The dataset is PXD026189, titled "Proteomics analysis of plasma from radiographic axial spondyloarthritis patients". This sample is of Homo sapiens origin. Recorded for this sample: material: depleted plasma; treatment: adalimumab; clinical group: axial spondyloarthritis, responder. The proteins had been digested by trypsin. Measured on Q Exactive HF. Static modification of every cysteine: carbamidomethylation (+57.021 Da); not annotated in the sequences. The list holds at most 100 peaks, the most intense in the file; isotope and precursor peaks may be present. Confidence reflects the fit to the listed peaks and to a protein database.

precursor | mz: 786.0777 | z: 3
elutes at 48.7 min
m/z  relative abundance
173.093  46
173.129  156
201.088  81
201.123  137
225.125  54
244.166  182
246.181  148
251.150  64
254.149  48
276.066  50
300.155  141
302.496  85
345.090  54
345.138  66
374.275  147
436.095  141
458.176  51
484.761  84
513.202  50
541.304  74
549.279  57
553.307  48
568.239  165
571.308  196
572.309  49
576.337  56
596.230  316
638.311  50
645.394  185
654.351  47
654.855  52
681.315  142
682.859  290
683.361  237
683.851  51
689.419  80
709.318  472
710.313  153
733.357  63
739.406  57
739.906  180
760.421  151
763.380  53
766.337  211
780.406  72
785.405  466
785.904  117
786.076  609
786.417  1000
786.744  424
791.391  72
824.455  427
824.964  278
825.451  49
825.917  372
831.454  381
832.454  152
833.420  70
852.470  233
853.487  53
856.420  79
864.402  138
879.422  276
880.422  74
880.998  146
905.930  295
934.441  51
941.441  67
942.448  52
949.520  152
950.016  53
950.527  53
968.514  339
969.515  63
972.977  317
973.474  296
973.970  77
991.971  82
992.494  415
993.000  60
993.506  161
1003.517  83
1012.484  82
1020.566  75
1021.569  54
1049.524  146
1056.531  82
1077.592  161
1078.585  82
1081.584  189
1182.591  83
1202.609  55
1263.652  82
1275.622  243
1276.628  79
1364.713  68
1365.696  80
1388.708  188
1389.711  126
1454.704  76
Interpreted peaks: a2 173.093, b2 201.088, y2 246.181, int(HL) 251.150, y3 374.275, y9++ 484.761, y10++ 541.304, a5 568.239, b5 596.230, b12++ 638.311, y6 645.394, y12++ 654.351, y12++ isotope 654.855, a6 681.315, y13++ 682.859, y13++ isotope 683.361, b6 709.318, y14++ 739.406, y7 760.421, b14++ 763.380, b7 766.337, p-NH3+++ 780.406, p+++ 786.076, p+++ isotope 786.417, y16++ 824.455, y8 831.454, y8 isotope 832.454, b16++ 856.420, b8 879.422, b8 isotope 880.422, y17++ 880.998, y18++ 949.520, y18++ isotope 950.016, y9 968.514, y9 isotope 969.515, b19++ 991.971, b9 992.494, b9 isotope 993.506, b10 1049.524, y10 1081.584, b12 1275.622, b12 isotope 1276.628, y13 1364.713, b13 1388.708, b13 isotope 1389.711
Suggested sequence: AEEEHLGILGPQ[+0.9840]LHADVGDKVK, probability 0.98
Modifications: deamidation on Q12 | Elemental formula: C103H166N28O35 | Share of listed intensity explained: 56% | Backbone bonds with an ion: 15 of 21 | Species: Homo sapiens | Observed mass: 2355.211 Da